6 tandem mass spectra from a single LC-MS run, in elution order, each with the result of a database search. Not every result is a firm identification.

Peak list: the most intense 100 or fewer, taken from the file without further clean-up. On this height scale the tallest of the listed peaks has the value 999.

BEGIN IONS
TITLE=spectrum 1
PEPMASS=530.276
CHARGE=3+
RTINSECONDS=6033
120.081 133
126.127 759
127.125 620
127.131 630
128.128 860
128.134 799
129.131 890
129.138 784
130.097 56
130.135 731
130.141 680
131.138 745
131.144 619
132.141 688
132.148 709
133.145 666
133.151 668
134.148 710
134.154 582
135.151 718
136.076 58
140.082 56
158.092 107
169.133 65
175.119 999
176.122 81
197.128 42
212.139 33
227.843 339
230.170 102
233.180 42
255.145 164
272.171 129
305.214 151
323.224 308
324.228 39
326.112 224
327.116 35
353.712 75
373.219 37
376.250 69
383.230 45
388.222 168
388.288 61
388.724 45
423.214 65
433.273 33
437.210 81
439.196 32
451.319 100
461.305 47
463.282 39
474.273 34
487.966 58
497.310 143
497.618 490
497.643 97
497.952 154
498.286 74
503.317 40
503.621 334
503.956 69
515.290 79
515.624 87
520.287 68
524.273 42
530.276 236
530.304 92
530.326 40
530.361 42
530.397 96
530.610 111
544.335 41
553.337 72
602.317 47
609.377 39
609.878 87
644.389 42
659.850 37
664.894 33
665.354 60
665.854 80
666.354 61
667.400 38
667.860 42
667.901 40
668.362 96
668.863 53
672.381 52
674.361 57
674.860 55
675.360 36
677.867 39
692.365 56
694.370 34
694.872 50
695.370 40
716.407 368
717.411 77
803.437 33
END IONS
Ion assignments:
Imm-F: 120.081
reporter: 126.127
reporter: 127.125
reporter: 127.131
reporter: 128.128
reporter: 128.134
reporter: 129.131
reporter: 129.138
reporter: 130.135
reporter: 130.141
reporter: 131.138
reporter: 131.144
reporter: 132.141
reporter: 132.148
reporter: 133.145
reporter: 133.151
reporter: 134.148
reporter: 134.154
reporter: 135.151
y1-NH3: 158.092
int PV-CO: 169.133
y1: 175.119
y1 iso1: 176.122
int PV: 197.128
y2-NH3: 255.145
y2: 272.171
cleaved tag: 305.214
b4 2+: 353.712
y3: 373.219
b1: 376.250
b5-H3PO4 2+: 388.222
b5-H3PO4 2+ iso1: 388.724
b5 2+: 437.210
b2: 463.282
precursor-H3PO4 3+: 497.618
precursor-H3PO4 3+ iso1: 497.952
precursor-H3PO4 3+ iso2: 498.286
y4: 520.287
precursor-H2O 3+: 524.273
precursor 3+: 530.276
y6: 716.407
y6 iso1: 717.411
Top candidate: [TMTpro]-ASSRS[Phospho]PVFTPR
Reliability: 90%
Competing matches: [TMTpro]-ASS[Phospho]RSPVFTPR, 5%
Modifications: a TMTpro tag on the N-terminus and phosphorylation on S5
Chemical formula: C60[13C]7H111N18[15N]2O22P
Theoretical neutral mass: 1587.8095 Da
Order not shown by the fragments: S3-R4, P6-V7

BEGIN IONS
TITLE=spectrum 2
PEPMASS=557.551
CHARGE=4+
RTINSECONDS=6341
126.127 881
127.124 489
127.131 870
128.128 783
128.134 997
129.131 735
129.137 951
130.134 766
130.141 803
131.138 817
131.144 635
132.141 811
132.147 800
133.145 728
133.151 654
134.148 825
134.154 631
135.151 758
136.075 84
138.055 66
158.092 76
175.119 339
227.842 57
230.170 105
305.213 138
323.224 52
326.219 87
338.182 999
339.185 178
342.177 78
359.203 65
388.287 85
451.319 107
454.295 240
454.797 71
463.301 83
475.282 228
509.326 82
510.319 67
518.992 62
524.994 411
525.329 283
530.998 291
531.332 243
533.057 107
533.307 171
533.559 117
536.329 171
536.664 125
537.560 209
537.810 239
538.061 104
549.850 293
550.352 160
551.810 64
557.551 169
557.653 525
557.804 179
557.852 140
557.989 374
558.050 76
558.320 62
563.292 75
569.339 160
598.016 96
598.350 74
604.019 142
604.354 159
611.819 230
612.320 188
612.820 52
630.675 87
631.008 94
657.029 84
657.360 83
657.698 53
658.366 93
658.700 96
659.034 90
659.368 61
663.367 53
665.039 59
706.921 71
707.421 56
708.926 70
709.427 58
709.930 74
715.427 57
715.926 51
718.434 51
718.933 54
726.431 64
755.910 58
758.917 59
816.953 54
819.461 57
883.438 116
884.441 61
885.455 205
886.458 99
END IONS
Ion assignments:
reporter: 126.127
reporter: 127.124
reporter: 127.131
reporter: 128.128
reporter: 128.134
reporter: 129.131
reporter: 129.137
reporter: 130.134
reporter: 130.141
reporter: 131.138
reporter: 131.144
reporter: 132.141
reporter: 132.147
reporter: 133.145
reporter: 133.151
reporter: 134.148
reporter: 134.154
reporter: 135.151
Imm-Y: 136.075
y1-NH3: 158.092
y1: 175.119
cleaved tag: 305.213
y2: 338.182
y2 iso1: 339.185
b3-H3PO4 2+: 454.295
b3-H3PO4 2+ iso1: 454.797
precursor-H3PO4 4+: 533.057
precursor-H3PO4 4+ iso1: 533.307
precursor-H3PO4 4+ iso2: 533.559
b4 2+: 551.810
precursor 4+: 557.551
precursor 4+ iso1: 557.804
precursor 4+ iso2: 558.050
y9 2+: 563.292
y10 2+: 611.819
y10 2+ iso1: 612.320
y10 2+ iso2: 612.820
b11 3+: 630.675
b11 3+ iso1: 631.008
y7-NH3: 883.438
y7-NH3 iso1: 884.441
Top candidate: [TMTpro]-TK[TMTpro]S[Phospho]PPQPPRPDYR
Reliability: 98%
Modifications: a TMTpro tag on the N-terminus, a TMTpro tag on K2 and phosphorylation on S3
Chemical formula: C84[13C]14H158N23[15N]4O29P
Theoretical neutral mass: 2226.1807 Da
Order not shown by the fragments: T1-S3, P5-D11

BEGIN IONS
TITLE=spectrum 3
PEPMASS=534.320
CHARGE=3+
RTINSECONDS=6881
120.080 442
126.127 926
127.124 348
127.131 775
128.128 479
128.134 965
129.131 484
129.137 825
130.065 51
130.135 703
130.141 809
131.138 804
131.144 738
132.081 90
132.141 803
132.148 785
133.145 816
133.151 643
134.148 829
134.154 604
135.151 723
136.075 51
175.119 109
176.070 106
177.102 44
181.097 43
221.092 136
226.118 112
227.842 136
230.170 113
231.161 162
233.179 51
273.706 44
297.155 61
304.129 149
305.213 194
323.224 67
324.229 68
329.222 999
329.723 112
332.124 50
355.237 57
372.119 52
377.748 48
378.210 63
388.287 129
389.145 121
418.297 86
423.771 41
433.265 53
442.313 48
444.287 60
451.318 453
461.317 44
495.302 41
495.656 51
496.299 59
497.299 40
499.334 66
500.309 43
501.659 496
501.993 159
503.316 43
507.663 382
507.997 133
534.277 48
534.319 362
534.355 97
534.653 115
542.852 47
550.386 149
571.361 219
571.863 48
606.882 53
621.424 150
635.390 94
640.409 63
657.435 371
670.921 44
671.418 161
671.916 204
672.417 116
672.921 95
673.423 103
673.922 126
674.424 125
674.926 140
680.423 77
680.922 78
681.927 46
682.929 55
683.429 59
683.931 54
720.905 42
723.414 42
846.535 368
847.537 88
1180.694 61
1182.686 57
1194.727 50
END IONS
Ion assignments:
reporter: 126.127
reporter: 127.124
reporter: 127.131
reporter: 128.128
reporter: 128.134
reporter: 129.131
reporter: 129.137
reporter: 130.135
reporter: 130.141
reporter: 131.138
reporter: 131.144
reporter: 132.141
reporter: 132.148
reporter: 133.145
reporter: 133.151
reporter: 134.148
reporter: 134.154
reporter: 135.151
b1 2+: 231.161
int PQA: 297.155
cleaved tag: 305.213
b3-H3PO4 2+: 329.222
b3-H3PO4 2+ iso1: 329.723
b4-H3PO4 2+: 377.748
b3 2+: 378.210
y5 2+: 423.771
y1: 451.318
b1: 461.317
precursor-H3PO4 3+: 501.659
precursor-H3PO4 3+ iso1: 501.993
precursor 3+: 534.319
precursor 3+ iso1: 534.653
y2: 550.386
y3: 621.424
b3-H3PO4: 657.435
y5: 846.535
y5 iso1: 847.537
Top candidate: [TMTpro]-RLT[Phospho]PQAVK[TMTpro]
Reliability: 99%
Modifications: a TMTpro tag on the N-terminus, phosphorylation on T3 and a TMTpro tag on K8
Chemical formula: C56[13C]14H124N15[15N]4O20P
Theoretical neutral mass: 1599.9359 Da
Order not shown by the fragments: L2-T3, P4-Q5

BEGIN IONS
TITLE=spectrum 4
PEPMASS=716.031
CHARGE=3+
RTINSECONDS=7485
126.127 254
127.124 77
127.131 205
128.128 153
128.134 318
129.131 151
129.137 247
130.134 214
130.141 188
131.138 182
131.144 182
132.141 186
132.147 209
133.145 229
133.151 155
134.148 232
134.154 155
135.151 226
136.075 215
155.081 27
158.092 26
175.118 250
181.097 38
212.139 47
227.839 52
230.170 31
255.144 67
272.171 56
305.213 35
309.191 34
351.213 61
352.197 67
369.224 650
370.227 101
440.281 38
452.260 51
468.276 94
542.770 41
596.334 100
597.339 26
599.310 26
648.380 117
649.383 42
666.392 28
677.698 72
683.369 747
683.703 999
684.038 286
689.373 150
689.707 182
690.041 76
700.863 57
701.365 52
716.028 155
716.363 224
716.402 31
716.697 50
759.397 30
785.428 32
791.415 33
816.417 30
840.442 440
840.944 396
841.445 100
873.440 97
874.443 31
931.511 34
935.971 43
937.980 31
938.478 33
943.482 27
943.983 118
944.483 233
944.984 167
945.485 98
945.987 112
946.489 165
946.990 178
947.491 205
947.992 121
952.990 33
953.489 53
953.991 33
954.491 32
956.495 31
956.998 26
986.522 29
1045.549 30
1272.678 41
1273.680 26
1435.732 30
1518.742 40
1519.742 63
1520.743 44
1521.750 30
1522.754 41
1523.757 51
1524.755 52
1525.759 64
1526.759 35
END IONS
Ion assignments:
reporter: 126.127
reporter: 127.124
reporter: 127.131
reporter: 128.128
reporter: 128.134
reporter: 129.131
reporter: 129.137
reporter: 130.134
reporter: 130.141
reporter: 131.138
reporter: 131.144
reporter: 132.141
reporter: 132.147
reporter: 133.145
reporter: 133.151
reporter: 134.148
reporter: 134.154
reporter: 135.151
Imm-Y: 136.075
y1-NH3: 158.092
y1: 175.118
y2-NH3: 255.144
y2: 272.171
cleaved tag: 305.213
y3-H2O: 351.213
y3-NH3: 352.197
y3: 369.224
y3 iso1: 370.227
a1: 440.281
y4-H3PO4: 452.260
b1: 468.276
b2: 596.334
b2 iso1: 597.339
y6-H3PO4: 648.380
y6-H3PO4 iso1: 649.383
precursor-H3PO4 3+: 683.369
precursor-H3PO4 3+ iso1: 683.703
precursor-H3PO4 3+ iso2: 684.038
b10 2+: 700.863
b10 2+ iso1: 701.365
precursor 3+: 716.028
precursor 3+ iso1: 716.363
precursor 3+ iso2: 716.697
b3: 759.397
b4: 816.417
b13-H3PO4 2+: 840.442
b13-H3PO4 2+ iso1: 840.944
b13-H3PO4 2+ iso2: 841.445
b5: 873.440
b5 iso1: 874.443
b6: 986.522
Top candidate: [TMTpro]-YQYGGLNSGRPVT[Phospho]PPR
Reliability: 99%
Modifications: a TMTpro tag on the N-terminus and phosphorylation on T13
Chemical formula: C86[13C]7H146N25[15N]2O29P
Theoretical neutral mass: 2145.0693 Da
Order not shown by the fragments: N7-R10, P11-T13

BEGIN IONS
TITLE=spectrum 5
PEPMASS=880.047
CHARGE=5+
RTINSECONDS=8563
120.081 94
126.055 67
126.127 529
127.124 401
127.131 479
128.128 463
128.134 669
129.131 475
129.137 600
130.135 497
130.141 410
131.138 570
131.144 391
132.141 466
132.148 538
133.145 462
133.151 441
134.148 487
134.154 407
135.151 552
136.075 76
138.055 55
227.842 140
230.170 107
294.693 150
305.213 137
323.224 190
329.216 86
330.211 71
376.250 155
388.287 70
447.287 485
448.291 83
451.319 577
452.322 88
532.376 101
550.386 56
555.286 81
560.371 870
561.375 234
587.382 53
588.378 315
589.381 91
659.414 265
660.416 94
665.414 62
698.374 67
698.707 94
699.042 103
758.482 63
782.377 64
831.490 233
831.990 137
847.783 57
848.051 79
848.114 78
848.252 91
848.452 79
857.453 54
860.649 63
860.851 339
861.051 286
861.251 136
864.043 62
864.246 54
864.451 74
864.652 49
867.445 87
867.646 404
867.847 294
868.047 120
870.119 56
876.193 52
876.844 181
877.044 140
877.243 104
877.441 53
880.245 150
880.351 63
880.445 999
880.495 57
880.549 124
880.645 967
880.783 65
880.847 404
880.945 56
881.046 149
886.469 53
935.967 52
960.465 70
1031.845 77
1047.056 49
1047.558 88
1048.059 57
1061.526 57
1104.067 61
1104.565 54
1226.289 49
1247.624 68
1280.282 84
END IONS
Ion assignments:
Imm-F: 120.081
reporter: 126.127
reporter: 127.124
reporter: 127.131
reporter: 128.128
reporter: 128.134
reporter: 129.131
reporter: 129.137
reporter: 130.135
reporter: 130.141
reporter: 131.138
reporter: 131.144
reporter: 132.141
reporter: 132.148
reporter: 133.145
reporter: 133.151
reporter: 134.148
reporter: 134.154
reporter: 135.151
Imm-Y: 136.075
y2 2+: 294.693
cleaved tag: 305.213
y3 2+: 330.211
b1: 376.250
b2: 447.287
b2 iso1: 448.291
y1: 451.319
y1 iso1: 452.322
a3: 532.376
b3: 560.371
b3 iso1: 561.375
y2: 588.378
y2 iso1: 589.381
y3: 659.414
y3 iso1: 660.416
y4: 758.482
b21 3+: 877.441
b16-H3PO4 2+: 1047.056
b16-H3PO4 2+ iso1: 1047.558
b16-H3PO4 2+ iso2: 1048.059
Top candidate: [TMTpro]-AAIPPPVYEEQDRPRS[Phospho]PTGPSNSFLANM[Oxidation]GGTVAHK[TMTpro]
Reliability: 75%

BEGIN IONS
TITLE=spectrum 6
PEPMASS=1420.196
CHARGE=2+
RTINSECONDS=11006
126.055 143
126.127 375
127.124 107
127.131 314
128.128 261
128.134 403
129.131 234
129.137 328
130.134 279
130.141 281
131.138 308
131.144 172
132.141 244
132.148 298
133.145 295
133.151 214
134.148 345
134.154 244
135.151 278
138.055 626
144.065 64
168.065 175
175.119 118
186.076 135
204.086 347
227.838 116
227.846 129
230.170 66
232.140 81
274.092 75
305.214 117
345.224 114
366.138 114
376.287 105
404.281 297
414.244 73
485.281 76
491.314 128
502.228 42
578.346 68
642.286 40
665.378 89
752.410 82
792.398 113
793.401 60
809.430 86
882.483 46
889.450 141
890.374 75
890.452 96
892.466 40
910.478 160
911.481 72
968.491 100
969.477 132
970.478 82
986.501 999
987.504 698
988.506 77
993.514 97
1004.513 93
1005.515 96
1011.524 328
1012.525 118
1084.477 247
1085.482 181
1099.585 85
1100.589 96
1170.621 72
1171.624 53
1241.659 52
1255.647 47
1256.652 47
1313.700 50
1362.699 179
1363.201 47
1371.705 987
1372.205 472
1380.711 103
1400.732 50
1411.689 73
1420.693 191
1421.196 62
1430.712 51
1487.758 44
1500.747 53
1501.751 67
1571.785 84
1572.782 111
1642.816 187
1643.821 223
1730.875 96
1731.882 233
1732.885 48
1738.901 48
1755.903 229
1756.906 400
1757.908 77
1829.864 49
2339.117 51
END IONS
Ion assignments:
reporter: 126.127
reporter: 127.124
reporter: 127.131
reporter: 128.128
reporter: 128.134
reporter: 129.131
reporter: 129.137
reporter: 130.134
reporter: 130.141
reporter: 131.138
reporter: 131.144
reporter: 132.141
reporter: 132.148
reporter: 133.145
reporter: 133.151
reporter: 134.148
reporter: 134.154
reporter: 135.151
y1: 175.119
y2: 232.140
cleaved tag: 305.214
y3: 345.224
a1: 376.287
b1: 404.281
y4-H3PO4: 414.244
y5-H3PO4: 485.281
b2: 491.314
int PPGSY: 502.228
b3: 578.346
b4: 665.378
b5: 752.410
y8-H3PO4: 792.398
y8-H3PO4 iso1: 793.401
b6: 809.430
a7: 882.483
y9-H3PO4: 889.450
y8: 890.374
y9-H3PO4 iso1: 890.452
b7-H2O: 892.466
b7: 910.478
b7 iso1: 911.481
y10-H3PO4: 986.501
y10-H3PO4 iso1: 987.504
y10-H3PO4 iso2: 988.506
b8-H2O: 993.514
b8: 1011.524
b8 iso1: 1012.525
y10: 1084.477
y10 iso1: 1085.482
y11-H3PO4: 1099.585
y11-H3PO4 iso1: 1100.589
y12-H3PO4: 1170.621
y12-H3PO4 iso1: 1171.624
y13-H3PO4: 1241.659
b10: 1255.647
b10 iso1: 1256.652
precursor-NH3 2+: 1411.689
b13: 1500.747
b13 iso1: 1501.751
b14: 1571.785
b14 iso1: 1572.782
b15: 1642.816
b15 iso1: 1643.821
y18-H3PO4: 1730.875
b16: 1755.903
b16 iso1: 1756.906
b16 iso2: 1757.908
Top candidate: [TMTpro]-VSSSSGTTPFSSAAALPPGSYAS[Phospho]LGR
Reliability: 99%
Modifications: a TMTpro tag on the N-terminus and phosphorylation on S23
Chemical formula: C114[13C]7H193N30[15N]2O44P
Theoretical neutral mass: 2838.3762 Da
Order not shown by the fragments: P9-F10, S11-A13, G19-S23

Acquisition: Material from Homo sapiens was analysed. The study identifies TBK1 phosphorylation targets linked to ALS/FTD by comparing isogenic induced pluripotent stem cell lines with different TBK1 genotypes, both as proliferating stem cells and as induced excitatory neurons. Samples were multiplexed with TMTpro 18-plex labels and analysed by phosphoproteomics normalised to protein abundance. The sample: method: TMTpro 18-plex, Orbitrap HCD MS2. Protease for the digest: trypsin. Which fragmentation method? HCD.